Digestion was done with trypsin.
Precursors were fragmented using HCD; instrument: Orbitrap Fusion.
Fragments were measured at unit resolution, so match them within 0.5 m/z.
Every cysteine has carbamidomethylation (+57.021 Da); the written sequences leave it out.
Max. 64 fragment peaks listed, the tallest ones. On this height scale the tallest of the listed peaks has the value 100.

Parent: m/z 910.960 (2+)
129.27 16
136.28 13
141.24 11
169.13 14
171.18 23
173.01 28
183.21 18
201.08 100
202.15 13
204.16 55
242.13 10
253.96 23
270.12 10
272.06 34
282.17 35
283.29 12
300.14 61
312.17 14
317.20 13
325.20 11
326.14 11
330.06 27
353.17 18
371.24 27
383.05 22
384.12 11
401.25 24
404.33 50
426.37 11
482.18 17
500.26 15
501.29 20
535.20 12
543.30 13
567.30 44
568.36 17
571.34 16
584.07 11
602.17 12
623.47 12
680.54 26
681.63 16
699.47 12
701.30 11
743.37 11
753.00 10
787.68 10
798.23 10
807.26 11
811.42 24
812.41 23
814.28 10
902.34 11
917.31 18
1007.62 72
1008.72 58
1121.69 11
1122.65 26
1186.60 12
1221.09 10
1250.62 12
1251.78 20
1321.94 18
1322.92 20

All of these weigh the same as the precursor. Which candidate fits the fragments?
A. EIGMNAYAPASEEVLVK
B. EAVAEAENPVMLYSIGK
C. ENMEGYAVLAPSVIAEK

Which one? B, EAVAEAENPVMLYSIGK.

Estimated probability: 0.99
Assigned peaks:
| m/z | ion |
|---|---|
| 201.08 | b2 |
| 204.16 | y2 |
| 272.06 | a3 |
| 282.17 | b3-H2O |
| 300.14 | b3 |
| 317.20 | y3 |
| 353.17 | b4-H2O |
| 371.24 | b4 |
| 404.33 | y4 |
| 482.18 | b5-H2O |
| 500.26 | b5 |
| 543.30 | a6 |
| 567.30 | y5 |
| 568.36 | y5 iso1 |
| 571.34 | b6 |
| 680.54 | y6 |
| 811.42 | y7 |
| 814.28 | b8 |
| 1007.62 | y9 |
| 1008.72 | y9 iso1 |
| 1121.69 | y10 |
| 1250.62 | y11 |